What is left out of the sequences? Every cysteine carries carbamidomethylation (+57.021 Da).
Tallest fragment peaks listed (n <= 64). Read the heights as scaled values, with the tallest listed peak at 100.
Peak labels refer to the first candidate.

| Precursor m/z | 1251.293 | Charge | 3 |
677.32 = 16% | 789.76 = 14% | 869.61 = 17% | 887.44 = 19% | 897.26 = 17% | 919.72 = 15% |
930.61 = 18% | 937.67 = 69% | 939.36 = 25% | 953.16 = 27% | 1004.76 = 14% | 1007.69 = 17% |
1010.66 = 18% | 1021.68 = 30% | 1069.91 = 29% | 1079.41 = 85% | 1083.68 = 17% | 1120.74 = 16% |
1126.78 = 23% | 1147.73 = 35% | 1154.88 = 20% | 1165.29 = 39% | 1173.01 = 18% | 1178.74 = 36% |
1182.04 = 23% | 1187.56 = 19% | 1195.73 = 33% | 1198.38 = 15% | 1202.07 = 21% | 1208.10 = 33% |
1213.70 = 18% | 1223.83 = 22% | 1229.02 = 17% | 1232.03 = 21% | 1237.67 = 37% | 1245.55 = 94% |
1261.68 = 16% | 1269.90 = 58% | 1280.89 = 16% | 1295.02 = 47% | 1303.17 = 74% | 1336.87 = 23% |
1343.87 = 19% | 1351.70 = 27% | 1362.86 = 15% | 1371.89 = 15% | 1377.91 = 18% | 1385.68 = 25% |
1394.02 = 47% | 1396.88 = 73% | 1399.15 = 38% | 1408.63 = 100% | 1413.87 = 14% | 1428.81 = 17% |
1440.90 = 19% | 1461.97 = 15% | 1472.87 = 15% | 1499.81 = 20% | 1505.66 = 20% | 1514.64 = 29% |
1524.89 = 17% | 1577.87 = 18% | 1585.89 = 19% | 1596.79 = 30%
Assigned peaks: 937.67 is y8, 1147.73 is y10, 1261.68 is y11, 1362.86 is y12, 1499.81 is y13, 1596.79 is y14, 1213.70 is y21 2+, 1154.88 is b9, 1269.90 is b10, 1440.90 is b12, 1577.87 is b13, 789.76 is b13 2+, 953.16 is b16 2+, 1021.68 is b17 2+, 1195.73 is b20 2+, 1303.17 is b22 2+, 869.61 is b22 3+, 1408.63 is b24 2+, 1514.64 is b26 2+, 1083.68 is b28 3+, 1069.91 is b18-H2O 2+, 1505.66 is y26 2+ or b26-H2O 2+, 1245.55 is precursor-H2O 3+
Suggested sequence: IRTKPFPWKDGNHTLLHNPHTNPLPDGYEDEL
Confidence: 0.99
Other contenders: nothing close
PTMs: none
Calculated monoisotopic mass: 3750.8543 Da
Share of listed intensity explained: 44%
Bond coverage: 15 of 31
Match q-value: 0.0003
Source protein: Cytochrome c oxidase subunit 6A1, mitochondrial (COX6A1, A0A6J0U242)
Precursor neutral mass: 3750.857 Da

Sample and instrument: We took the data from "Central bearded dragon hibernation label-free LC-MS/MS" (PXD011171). The sample material stems from Pogona vitticeps. Proteolytic enzyme: trypsin. Note that the instrument was Orbitrap Fusion Lumos. Fragment m/z values are accurate only to about 0.5.